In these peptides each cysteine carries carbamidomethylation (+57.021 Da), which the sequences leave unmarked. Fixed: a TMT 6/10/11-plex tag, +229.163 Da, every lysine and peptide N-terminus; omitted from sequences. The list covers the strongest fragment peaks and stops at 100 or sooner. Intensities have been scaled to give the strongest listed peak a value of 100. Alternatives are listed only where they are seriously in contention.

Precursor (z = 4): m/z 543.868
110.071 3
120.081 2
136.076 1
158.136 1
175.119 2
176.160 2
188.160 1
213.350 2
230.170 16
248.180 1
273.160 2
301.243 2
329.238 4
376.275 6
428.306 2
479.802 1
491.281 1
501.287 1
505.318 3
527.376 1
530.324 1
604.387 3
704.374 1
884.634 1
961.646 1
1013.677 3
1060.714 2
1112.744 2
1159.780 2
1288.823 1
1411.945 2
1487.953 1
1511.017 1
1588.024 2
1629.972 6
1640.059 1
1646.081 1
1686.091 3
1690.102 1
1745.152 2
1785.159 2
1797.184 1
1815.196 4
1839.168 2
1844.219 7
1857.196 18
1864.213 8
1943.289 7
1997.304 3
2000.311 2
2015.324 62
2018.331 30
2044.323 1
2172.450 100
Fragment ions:
intact tag	230.170
a1	301.243
b1	329.238
y1	376.275
b2	428.306
y2	505.318
b3	527.376
y3	604.387
b4	884.634
y4	961.646
b5	1013.677
y5	1060.714
b6	1112.744
y6	1159.780
y7	1288.823
y8	1646.081
y9	1745.152
b10	1797.184
y10	1844.219
p	2172.450
Suggested sequence: VVVKEVVKVEK
Probability correct: 0.90
Mods: only the fixed ones | Molecular formula: C90[13C]16H186N18[15N]4O24 | Share of listed intensity explained: 47% | Bond coverage: 10 of 10 | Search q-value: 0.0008 | Source protein: Envoplakin (EVPL, Q92817) | Protein positions: 1074-1084 | Protein's organism: Homo sapiens

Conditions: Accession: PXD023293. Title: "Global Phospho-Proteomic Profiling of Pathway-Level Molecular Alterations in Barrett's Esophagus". Organism of origin: Homo sapiens. Sample conditions: material: esophageal biopsy; multiplexed: Barrett's esophagus, paired adjacent normal and non-Barrett's control biopsies. Proteins were subjected to digestion with trypsin. These spectra were measured on Q Exactive HF-X. Peaks come from MaxQuant's processed lists, in which most multiply charged fragments are given as 1+.